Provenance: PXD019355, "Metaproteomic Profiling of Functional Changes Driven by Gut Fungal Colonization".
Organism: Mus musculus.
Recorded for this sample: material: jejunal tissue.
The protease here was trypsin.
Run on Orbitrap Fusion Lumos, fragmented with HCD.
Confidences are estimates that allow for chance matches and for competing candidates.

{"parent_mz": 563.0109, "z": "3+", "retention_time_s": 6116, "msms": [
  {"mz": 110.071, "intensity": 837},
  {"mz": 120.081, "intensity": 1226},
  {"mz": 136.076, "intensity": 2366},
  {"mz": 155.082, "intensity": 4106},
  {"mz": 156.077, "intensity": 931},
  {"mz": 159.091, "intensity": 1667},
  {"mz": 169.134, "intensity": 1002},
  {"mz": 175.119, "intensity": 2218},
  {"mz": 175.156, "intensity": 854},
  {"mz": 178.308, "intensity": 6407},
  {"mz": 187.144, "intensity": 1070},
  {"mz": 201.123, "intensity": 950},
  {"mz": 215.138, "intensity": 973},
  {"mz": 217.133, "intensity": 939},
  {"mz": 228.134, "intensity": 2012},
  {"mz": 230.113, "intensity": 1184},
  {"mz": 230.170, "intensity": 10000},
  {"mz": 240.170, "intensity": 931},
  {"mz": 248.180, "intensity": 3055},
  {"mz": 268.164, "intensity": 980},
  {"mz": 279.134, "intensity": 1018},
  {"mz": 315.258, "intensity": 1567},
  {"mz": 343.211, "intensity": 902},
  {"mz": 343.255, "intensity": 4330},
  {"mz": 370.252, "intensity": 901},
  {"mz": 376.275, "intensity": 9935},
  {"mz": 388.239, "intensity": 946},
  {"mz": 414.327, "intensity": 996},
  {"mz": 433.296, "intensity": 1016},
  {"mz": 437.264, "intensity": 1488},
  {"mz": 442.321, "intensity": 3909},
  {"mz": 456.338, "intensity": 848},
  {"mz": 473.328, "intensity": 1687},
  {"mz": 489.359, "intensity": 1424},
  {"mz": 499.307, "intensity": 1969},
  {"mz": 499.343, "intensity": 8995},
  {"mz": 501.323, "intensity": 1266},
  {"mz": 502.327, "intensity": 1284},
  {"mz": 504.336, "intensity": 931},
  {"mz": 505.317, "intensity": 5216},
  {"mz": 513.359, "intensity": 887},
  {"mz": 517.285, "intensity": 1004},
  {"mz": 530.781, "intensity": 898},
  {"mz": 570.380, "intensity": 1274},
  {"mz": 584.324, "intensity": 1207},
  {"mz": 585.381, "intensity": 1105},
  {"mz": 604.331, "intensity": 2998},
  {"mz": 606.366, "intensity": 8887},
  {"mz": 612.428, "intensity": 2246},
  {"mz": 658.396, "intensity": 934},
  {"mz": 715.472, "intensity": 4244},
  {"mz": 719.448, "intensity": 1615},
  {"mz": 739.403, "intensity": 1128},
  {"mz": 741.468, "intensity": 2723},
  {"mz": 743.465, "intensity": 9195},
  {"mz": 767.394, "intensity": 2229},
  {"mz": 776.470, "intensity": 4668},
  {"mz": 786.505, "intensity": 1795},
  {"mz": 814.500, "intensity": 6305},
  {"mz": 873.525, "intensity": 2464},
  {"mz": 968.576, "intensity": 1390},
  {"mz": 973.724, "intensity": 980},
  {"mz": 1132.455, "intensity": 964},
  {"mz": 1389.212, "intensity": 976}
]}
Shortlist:
  (tmt)-LVGPFAPGITEK(tmt) (99%)
Modifications: a TMT 6/10/11-plex tag on the N-terminus and a TMT 6/10/11-plex tag on K12 | Formula: C74[13C]8H133N15[15N]2O20 | Error: -0.8 ppm | Matched intensity: 61% | From protein: Perilipin-3 (Plin3, Q9DBG5) | Protein positions: 421-432 | Species: Mus musculus | Neutral mass: 1686.011 Da | Cleavage: one end was not made by the enzyme | Order not fixed by the main ion series: P4-F5
Peak assignments: [(230.170, "tag ion"), (376.275, "y1"), (743.465, "b5"), (499.343, "b3"), (606.366, "y3"), (814.500, "b6"), (505.317, "y2"), (776.470, "y5"), (343.255, "b1"), (715.472, "a5"), (155.082, "GP internal"), (442.321, "b2"), (873.525, "y6"), (786.505, "a6"), (719.448, "y4"), (315.258, "a1"), (437.264, "y6^2+"), (968.576, "b8"), (120.081, "imm(F)"), (187.144, "IT-CO internal"), (414.327, "a2"), (268.164, "PGI internal"), (215.138, "IT internal")]